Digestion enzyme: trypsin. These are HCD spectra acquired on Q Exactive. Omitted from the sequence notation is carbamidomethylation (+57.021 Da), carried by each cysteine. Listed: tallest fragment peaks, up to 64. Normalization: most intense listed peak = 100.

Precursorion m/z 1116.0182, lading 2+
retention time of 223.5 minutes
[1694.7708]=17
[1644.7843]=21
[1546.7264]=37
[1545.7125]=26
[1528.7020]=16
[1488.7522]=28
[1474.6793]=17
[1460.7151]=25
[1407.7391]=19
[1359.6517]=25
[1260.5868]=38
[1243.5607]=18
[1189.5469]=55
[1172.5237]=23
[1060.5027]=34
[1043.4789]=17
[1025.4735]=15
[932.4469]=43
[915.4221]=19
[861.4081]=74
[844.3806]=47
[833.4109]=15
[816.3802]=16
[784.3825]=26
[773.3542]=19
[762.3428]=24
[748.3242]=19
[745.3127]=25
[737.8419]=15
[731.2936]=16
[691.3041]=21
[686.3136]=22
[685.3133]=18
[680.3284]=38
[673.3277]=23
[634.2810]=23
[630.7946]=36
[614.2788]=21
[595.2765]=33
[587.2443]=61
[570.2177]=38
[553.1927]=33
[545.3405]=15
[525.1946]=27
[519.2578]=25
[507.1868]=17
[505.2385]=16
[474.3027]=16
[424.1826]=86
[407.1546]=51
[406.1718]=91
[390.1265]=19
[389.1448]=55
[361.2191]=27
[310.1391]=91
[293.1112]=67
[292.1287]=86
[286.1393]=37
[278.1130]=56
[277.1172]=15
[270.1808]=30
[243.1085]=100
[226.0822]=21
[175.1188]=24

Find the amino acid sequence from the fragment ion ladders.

Given a precursor m/z of 1116.0182 and a charge of 2+, the neutral mass equals 2230.022 Da.

In the y series, reading runs from the C-terminus and begins at water plus a proton (19.018):
y2 310.1391: +291.1213 = a gap that could be Q + Y
y3 424.1826: +114.0435 = N
y4 587.2443: +163.0617 = Y
y5 686.3136: +99.0693 = V
Going from the last y ion to the whole peptide (MH+): 1544.72 = an unassigned stretch

b series, read from the N-terminus, beginning at a proton (1.007):
b? 519.2578: +518.2505 = an unassigned stretch
b? 634.2810: +115.0232 = D
b? 762.3428: +128.0618 = Q
b? 861.4081: +99.0653 = V
b? 932.4469: +71.0388 = A
b? 1060.5027: +128.0558 = Q
b? 1189.5469: +129.0442 = E
b? 1260.5868: +71.0399 = A
b? 1359.6517: +99.0649 = V
b? 1474.6793: +115.0276 = D
b? 1545.7125: +71.0332 = A
b? 1644.7843: +99.0718 = V

That gives [gap 518.2505]DQVAQEAVDAVYN[gap 291.1213]; these steps do not settle the rest.

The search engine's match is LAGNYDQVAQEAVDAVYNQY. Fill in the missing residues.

LAGNY accounts for the 518.2505 gap (calc. 518.249).
QY accounts for the 291.1213 gap (calc. 291.122).
Whole peptide: calculated 2230.018 Da, measured 2230.022.

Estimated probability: 99%
Explained peaks: 243.1085 = internal NQ; 310.1391 = y2; 406.1718 = y3-H2O; 424.1826 = y3; 292.1287 = y2-H2O; 861.4081 = b8; 293.1112 = y2-NH3; 587.2443 = y4; 278.1130 = internal NY; 1189.5469 = b11; 407.1546 = y3-NH3; 844.3806 = b8-NH3; 932.4469 = b9; 1260.5868 = b12; 570.2177 = y4-NH3; 286.1393 = internal AVD; 1546.7264 = b15 M+1; 1060.5027 = b10; 1545.7125 = b15; 745.3127 = b7-NH3; 1359.6517 = b13; 519.2578 = b5; 762.3428 = b7; 634.2810 = b6; 1172.5237 = b11-NH3; 686.3136 = y5; 1644.7843 = b16; 915.4221 = b9-NH3; 1243.5607 = b12-NH3; 1474.6793 = b14; 1694.7708 = y15-H2O; 1043.4789 = b10-NH3; 1528.7020 = b15-NH3; 505.2385 = internal VYNQ; 833.4109 = a8